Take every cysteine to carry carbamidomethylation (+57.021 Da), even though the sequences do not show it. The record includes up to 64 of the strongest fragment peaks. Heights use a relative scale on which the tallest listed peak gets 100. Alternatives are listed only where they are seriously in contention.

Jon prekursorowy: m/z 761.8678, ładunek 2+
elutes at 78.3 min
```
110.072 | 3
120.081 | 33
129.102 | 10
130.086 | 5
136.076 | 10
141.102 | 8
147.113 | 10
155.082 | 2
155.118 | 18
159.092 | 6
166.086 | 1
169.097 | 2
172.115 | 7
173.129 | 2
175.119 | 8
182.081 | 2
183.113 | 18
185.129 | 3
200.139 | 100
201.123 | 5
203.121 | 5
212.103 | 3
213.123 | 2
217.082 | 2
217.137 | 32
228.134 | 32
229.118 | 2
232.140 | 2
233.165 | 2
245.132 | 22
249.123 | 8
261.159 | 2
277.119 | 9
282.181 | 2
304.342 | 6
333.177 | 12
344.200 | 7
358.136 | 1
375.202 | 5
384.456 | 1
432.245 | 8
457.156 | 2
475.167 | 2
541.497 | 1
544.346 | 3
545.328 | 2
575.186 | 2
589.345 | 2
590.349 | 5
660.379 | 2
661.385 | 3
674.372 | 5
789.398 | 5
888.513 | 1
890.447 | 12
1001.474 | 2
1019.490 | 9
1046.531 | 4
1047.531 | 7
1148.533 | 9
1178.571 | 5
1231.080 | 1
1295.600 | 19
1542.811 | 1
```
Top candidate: NIFEETDELVGEK (prob. 99%)
PTMs: none | Formula: C66H103N15O26 | Mass error: +0.8 ppm | Intensity explained: 58% | Cleavages seen: 10 of 12 | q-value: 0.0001 | Neutral mass: 1521.721 Da
Fragment assignments: 120.08 imm F | 129.10 y1-H2O | 130.09 y1-NH3 | 147.11 y1 | 200.14 a2 | 217.08 internal-TD | 228.13 b2 | 233.17 internal-IF-CO | 249.12 internal-FE-CO | 261.16 internal-IF | 277.12 internal-FE | 333.18 y3 | 375.20 b3 | 432.25 y4 | 475.17 internal-EETD | 545.33 y5 | 674.37 y6 | 789.40 y7 | 890.45 y8 | 1001.47 y9-H2O | 1019.49 y9 | 1148.53 y10 | 1295.60 y11

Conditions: The digest was prepared with trypsin. Acquisition instrument: Q Exactive.